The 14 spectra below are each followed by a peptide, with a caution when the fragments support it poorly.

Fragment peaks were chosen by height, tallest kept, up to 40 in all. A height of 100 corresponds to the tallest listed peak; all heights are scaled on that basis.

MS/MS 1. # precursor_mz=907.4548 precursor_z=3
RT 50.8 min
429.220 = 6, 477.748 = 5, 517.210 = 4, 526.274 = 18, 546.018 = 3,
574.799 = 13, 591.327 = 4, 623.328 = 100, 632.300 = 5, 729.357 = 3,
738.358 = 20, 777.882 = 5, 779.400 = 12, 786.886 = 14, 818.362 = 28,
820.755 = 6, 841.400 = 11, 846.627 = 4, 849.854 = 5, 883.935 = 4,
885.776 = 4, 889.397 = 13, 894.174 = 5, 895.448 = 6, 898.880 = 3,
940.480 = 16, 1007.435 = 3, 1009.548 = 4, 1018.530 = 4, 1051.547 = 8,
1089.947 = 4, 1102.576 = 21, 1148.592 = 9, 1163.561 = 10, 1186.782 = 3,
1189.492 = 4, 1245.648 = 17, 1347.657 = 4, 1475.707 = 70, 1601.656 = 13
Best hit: MEQQPARPPQPSQPPPPPPPM[+15.9949]PFR
Probability correct: 0.90
Peak identities: 429.220 -> y7(2+); 477.748 -> y8(2+); 517.210 -> b4; 526.274 -> y9(2+); 574.799 -> y10(2+); 591.327 -> y11-CH4SO(2+); 623.328 -> y11(2+); 729.357 -> b13-H2O(2+); 738.358 -> b13(2+); 777.882 -> b14-H2O(2+); 779.400 -> y14(2+); 786.886 -> b14(2+); 820.755 -> y22(3+); 841.400 -> b7; 883.935 -> b16(2+); 940.480 -> y17(2+); 1018.530 -> y18(2+); 1051.547 -> y9; 1102.576 -> y20(2+); 1148.592 -> y10; 1163.561 -> b10; 1245.648 -> y11; 1347.657 -> b12; 1475.707 -> b13

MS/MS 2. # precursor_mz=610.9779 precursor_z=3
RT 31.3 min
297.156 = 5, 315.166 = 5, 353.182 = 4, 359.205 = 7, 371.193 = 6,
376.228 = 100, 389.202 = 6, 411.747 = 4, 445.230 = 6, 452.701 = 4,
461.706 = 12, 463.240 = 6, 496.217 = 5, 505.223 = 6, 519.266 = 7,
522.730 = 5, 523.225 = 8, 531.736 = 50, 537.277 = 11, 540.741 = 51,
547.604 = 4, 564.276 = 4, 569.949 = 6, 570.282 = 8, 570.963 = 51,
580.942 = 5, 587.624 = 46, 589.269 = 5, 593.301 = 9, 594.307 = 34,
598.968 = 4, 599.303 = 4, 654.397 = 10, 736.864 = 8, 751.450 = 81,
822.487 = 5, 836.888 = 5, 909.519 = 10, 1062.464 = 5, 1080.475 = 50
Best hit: ESHSAPQNASAPPVVPSR
Probability correct: 0.90
Peak identities: 297.156 -> internal-APQ; 353.182 -> internal-SAPP; 359.205 -> y3; 376.228 -> y7(2+); 411.747 -> y8(2+); 452.701 -> b9-H2O(2+); 461.706 -> b9(2+); 496.217 -> b10-H2O(2+); 505.223 -> b10(2+); 531.736 -> b11-H2O(2+); 540.741 -> b11(2+); 589.269 -> b12(2+); 654.397 -> y6; 736.864 -> b15(2+); 751.450 -> y7; 822.487 -> y8; 909.519 -> y9; 1062.464 -> b11-H2O; 1080.475 -> b11

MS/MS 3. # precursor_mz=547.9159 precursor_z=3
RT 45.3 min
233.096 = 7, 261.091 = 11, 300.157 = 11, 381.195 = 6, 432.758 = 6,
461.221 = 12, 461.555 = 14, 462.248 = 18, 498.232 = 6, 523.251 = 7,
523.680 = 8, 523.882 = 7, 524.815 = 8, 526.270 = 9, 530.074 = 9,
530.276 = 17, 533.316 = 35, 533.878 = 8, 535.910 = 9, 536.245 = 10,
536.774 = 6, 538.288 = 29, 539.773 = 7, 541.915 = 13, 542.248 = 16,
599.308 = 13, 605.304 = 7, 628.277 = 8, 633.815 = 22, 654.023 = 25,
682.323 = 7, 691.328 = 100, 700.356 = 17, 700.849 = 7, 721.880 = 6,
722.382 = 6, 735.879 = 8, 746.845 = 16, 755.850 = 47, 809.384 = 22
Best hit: MEDGHQMLTHWTR
Probability correct: 0.99
Peak identities: 233.096 -> a2; 261.091 -> b2; 300.157 -> y4(2+); 461.221 -> y11(3+); 461.555 -> y11(3+) isotope; 462.248 -> y3; 536.774 -> y8(2+); 541.915 -> parent-H2O(3+); 542.248 -> parent-H2O(3+) isotope; 599.308 -> y4; 605.304 -> y9(2+); 633.815 -> y10(2+); 682.323 -> y11-H2O(2+); 691.328 -> y11(2+); 700.356 -> y5; 746.845 -> y12-H2O(2+); 755.850 -> y12(2+)

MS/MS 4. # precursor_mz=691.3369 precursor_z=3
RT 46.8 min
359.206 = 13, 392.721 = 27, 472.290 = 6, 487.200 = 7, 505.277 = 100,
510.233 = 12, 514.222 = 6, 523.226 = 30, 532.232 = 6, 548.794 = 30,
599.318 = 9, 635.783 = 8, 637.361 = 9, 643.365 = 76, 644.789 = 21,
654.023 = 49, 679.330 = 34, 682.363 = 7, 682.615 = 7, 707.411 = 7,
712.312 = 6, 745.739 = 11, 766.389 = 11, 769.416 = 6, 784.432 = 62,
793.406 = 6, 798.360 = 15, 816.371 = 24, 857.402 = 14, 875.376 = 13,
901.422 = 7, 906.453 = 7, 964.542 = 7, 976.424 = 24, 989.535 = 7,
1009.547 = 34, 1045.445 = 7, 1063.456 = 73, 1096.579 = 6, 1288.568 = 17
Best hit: NPQM[+15.9949]PQYTSPQPGSALSPR
Probability correct: 0.90
Peak identities: 359.206 -> y3; 392.721 -> y8(2+); 472.290 -> y4; 487.200 -> b4; 505.277 -> y10(2+); 548.794 -> y11(2+); 599.318 -> y12(2+); 712.312 -> b6; 784.432 -> y8; 793.406 -> y15(2+); 875.376 -> b7; 976.424 -> b8; 1009.547 -> y10; 1045.445 -> b9-H2O; 1063.456 -> b9; 1096.579 -> y11; 1288.568 -> b11

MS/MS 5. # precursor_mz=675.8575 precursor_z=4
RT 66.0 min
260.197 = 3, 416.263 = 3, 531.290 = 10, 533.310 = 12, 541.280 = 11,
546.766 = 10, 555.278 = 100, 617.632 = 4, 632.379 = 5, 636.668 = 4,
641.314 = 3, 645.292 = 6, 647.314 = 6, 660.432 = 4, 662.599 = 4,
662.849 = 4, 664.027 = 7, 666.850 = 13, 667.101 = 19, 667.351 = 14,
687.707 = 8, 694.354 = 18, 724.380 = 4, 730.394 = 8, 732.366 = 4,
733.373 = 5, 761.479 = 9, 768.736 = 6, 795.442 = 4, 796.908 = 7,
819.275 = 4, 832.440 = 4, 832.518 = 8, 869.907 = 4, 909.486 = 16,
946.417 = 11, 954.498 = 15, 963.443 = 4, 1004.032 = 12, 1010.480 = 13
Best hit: VTHLLSQDTLTVRAEDQVYDAAVR
Probability correct: 0.90
Peak identities: 416.263 -> y4; 531.290 -> y5; 636.668 -> b17(3+); 694.354 -> y6; 796.908 -> y14(2+); 954.498 -> b17(2+); 1004.032 -> b18(2+)

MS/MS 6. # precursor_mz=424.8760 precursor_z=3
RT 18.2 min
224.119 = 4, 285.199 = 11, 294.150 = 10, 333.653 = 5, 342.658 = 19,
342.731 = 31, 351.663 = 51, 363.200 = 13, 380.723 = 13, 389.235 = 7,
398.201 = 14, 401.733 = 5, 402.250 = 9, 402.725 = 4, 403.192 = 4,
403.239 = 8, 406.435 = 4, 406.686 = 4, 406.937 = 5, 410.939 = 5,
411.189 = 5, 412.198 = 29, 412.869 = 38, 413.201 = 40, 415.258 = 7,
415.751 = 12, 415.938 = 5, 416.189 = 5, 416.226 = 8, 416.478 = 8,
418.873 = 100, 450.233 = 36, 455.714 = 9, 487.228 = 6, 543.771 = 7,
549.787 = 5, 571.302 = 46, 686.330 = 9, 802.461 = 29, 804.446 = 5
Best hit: WLRDDHSTSR
Probability correct: 0.99
Peak identities: 294.150 -> y5(2+); 342.658 -> y6-H2O(2+); 351.663 -> y6(2+); 363.200 -> y3; 403.192 -> b6-H2O(2+); 412.198 -> b6(2+); 418.873 -> parent-H2O(3+); 450.233 -> y4; 455.714 -> b7(2+); 487.228 -> y8(2+); 543.771 -> y9(2+); 571.302 -> b4; 686.330 -> b5

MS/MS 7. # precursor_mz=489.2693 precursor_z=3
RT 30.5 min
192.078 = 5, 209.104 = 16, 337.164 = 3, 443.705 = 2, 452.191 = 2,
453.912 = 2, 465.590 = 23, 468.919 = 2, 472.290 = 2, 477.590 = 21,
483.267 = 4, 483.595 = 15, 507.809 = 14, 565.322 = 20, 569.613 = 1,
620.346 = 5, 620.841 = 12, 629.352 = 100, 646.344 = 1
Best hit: AHQDSVSLRPSIR
Probability correct: 0.90
Peak identities: 209.104 -> b2; 337.164 -> b3; 452.191 -> b4; 465.590 -> y12(3+); 472.290 -> y4; 483.267 -> parent-H2O(3+); 483.595 -> parent-NH3(3+); 507.809 -> y9(2+); 565.322 -> y10(2+); 620.346 -> y11-H2O(2+); 620.841 -> y11-NH3(2+); 629.352 -> y11(2+); 646.344 -> b12(2+)

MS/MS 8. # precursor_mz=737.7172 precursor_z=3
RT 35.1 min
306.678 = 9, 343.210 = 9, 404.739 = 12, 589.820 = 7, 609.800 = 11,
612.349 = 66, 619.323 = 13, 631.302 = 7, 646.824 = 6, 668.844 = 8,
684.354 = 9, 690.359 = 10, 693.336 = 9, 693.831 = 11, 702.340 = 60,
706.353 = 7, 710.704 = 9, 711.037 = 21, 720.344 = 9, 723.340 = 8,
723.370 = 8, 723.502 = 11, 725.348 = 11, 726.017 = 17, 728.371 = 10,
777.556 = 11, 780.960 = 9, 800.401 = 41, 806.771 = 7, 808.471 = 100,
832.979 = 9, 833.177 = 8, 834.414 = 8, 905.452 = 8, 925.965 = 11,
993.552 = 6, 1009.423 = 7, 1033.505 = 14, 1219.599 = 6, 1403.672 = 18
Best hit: AAPPPGQSQAQGQGQPVPTAPAR
Probability correct: 0.90
Peak identities: 306.678 -> y6(2+); 343.210 -> y3; 404.739 -> y8(2+); 589.820 -> y12(2+); 612.349 -> y6; 619.323 -> b7; 690.359 -> y21(3+); 706.353 -> b8; 808.471 -> y8; 834.414 -> b9; 905.452 -> b10; 993.552 -> y10; 1033.505 -> b11; 1403.672 -> b15

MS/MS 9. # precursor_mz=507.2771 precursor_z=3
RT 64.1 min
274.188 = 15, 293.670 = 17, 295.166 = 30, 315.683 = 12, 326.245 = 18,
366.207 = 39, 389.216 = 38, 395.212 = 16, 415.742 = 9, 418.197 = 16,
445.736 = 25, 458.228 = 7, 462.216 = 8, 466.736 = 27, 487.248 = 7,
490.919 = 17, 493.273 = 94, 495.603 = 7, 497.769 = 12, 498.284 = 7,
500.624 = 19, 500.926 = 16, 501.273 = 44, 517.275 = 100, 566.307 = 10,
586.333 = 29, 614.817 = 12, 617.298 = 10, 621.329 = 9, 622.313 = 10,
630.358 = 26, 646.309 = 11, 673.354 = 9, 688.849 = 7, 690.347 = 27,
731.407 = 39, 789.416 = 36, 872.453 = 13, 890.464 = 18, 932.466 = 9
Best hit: FLQTEAVTLQDVR
Probability correct: 0.99
Peak identities: 274.188 -> y2; 315.683 -> y5(2+); 366.207 -> y6(2+); 389.216 -> b3; 415.742 -> y7(2+); 458.228 -> internal-TLQD; 501.273 -> parent-H2O(3+); 517.275 -> y4; 566.307 -> y10(2+); 621.329 -> y11-H2O(2+); 630.358 -> y5; 690.347 -> b6; 731.407 -> y6; 789.416 -> b7; 872.453 -> b8-H2O; 890.464 -> b8

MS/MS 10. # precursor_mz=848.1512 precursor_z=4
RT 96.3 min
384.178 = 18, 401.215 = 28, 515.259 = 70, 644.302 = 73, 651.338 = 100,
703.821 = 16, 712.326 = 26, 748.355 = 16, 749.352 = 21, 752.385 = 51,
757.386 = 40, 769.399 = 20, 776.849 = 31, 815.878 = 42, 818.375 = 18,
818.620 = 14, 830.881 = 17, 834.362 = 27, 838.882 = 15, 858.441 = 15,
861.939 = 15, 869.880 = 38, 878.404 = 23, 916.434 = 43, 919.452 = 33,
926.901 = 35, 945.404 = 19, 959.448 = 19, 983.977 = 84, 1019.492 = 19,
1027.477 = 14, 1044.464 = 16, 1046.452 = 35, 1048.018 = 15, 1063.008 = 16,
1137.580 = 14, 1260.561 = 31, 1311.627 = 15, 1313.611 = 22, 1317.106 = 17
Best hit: KMAVDALEYDESAEDANPAGALEEILENPER
Probability correct: 0.90
Peak identities: 401.215 -> y3; 515.259 -> y4; 644.302 -> y5; 712.326 -> b13(2+); 757.386 -> y6; 769.399 -> y14(2+); 776.849 -> b14(2+); 834.362 -> b15(2+); 858.441 -> b8; 861.939 -> y16(2+); 869.880 -> b16(2+); 919.452 -> y17(2+); 926.901 -> b17(2+); 983.977 -> y18(2+); 1019.492 -> y19(2+); 1063.008 -> y20(2+); 1260.561 -> b24(2+); 1317.106 -> b25(2+)

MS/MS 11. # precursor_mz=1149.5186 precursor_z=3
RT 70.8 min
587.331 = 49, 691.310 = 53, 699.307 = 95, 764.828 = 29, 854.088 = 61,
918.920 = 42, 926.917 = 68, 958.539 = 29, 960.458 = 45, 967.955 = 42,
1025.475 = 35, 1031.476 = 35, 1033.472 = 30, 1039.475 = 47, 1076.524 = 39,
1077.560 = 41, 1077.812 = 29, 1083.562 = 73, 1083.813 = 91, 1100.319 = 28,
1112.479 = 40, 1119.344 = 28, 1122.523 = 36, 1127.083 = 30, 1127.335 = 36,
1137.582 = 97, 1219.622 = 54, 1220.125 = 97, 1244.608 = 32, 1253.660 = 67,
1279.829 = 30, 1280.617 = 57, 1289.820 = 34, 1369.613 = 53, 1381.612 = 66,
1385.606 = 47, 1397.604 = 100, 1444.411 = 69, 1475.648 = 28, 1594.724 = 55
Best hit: TEPGIGPEGNMGTGAPQPNLMPSTPDSGM[+15.9949]YSPSR
Probability correct: 0.60
Peak identities: 699.307 -> y13(2+); 764.828 -> y14(2+); 926.917 -> y17(2+); 1039.475 -> y19(2+); 1112.479 -> y10; 1369.613 -> b15; 1397.604 -> y13; 1594.724 -> b17

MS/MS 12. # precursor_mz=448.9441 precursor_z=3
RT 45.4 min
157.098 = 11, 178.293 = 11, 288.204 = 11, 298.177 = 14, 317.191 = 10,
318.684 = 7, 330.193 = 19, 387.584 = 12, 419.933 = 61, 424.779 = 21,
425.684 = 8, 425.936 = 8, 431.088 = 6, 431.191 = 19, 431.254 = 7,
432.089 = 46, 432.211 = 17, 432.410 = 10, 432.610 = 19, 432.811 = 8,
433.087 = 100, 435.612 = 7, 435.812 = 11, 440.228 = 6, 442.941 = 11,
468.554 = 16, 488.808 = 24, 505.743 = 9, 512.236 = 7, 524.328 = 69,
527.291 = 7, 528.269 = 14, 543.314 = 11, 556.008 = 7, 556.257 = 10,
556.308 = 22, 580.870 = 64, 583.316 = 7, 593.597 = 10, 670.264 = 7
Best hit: SPLAQPILPPRR
Probability correct: 0.90
Peak identities: 157.098 -> a2; 298.177 -> b3; 387.584 -> y10(3+); 419.933 -> y11(3+); 424.779 -> y7(2+); 442.941 -> parent-H2O(3+); 488.808 -> y8(2+); 524.328 -> y9(2+); 580.870 -> y10(2+)

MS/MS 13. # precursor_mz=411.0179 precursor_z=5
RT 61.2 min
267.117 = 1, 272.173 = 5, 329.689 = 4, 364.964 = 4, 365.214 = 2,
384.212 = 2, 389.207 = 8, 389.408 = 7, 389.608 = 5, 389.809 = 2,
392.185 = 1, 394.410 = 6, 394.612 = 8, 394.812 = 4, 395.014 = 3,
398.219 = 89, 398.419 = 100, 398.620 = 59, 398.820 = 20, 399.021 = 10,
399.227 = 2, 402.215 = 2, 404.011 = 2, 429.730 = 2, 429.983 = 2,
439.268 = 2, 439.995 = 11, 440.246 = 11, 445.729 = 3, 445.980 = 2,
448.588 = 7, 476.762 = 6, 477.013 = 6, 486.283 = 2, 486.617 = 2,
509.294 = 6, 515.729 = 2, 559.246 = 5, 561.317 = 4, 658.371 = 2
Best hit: M[+15.9949]FYHISLEHEILLHPR
Probability correct: 0.90
Peak identities: 267.117 -> a2; 272.173 -> y2; 392.185 -> b9(3+); 398.219 -> parent-CH4SO(5+); 398.419 -> parent-CH4SO(5+) isotope; 398.620 -> parent-CH4SO(5+) 2nd isotope; 398.820 -> parent-CH4SO(5+) 3rd isotope; 439.268 -> y7(2+); 448.588 -> y11(3+); 486.283 -> y12(3+); 486.617 -> y12(3+) isotope

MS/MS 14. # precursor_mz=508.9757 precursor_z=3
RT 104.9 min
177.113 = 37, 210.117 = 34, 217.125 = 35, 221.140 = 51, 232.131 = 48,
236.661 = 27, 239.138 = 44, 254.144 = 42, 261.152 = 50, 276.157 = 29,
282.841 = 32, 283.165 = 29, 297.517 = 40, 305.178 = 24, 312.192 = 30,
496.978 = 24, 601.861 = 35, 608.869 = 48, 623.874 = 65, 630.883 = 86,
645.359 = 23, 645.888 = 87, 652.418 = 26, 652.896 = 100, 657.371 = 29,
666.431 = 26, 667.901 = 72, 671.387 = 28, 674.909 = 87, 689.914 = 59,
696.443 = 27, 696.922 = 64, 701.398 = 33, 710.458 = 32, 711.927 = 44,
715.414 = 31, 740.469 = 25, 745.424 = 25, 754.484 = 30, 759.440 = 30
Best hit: no peptide assigned

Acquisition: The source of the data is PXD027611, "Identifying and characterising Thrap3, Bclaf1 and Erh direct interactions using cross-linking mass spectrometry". The sample comes from Mus musculus. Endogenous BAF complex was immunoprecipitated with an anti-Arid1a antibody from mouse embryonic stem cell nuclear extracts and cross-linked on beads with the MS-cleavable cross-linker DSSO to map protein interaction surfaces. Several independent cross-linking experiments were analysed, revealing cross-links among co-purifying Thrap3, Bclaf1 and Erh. Conditions of this sample: strain: mouse embryonic stem cells; material: nuclear extract; treatment: DSSO cross-linking; extract: anti-ARID1A immunoprecipitation, high-pH reversed-phase fractionated. The digestion used trypsin. Acquired on Orbitrap Fusion Lumos with CID.